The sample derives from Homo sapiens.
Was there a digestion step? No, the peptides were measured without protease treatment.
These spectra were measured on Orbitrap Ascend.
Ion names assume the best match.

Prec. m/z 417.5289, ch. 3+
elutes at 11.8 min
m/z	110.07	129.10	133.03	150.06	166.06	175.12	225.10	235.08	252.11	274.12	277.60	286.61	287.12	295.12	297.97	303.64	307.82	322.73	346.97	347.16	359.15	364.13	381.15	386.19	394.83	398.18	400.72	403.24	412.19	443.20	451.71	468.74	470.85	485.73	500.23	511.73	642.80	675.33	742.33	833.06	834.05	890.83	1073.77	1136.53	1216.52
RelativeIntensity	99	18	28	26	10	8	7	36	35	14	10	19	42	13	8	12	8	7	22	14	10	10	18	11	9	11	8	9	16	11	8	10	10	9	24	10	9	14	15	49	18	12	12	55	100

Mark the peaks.
150.06: y1 | 287.12: y2 | 386.19: y3 | 500.23: y4 | 742.33: y6 | 1136.53: y9 | 252.11: b2 | 381.15: b3 | 235.08: b2-NH3 | 364.13: b3-NH3 | 303.64: b5-NH3^2 | 110.07: H immonium

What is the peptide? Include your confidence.
NHEKNQNVHM [confident]

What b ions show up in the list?
b2 and b3.

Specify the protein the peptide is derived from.
Hexokinase-1 (HK1, P19367), residues 98 to 107.

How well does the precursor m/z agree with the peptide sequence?
The computed m/z is 417.5280; the error is therefore +2.1 ppm.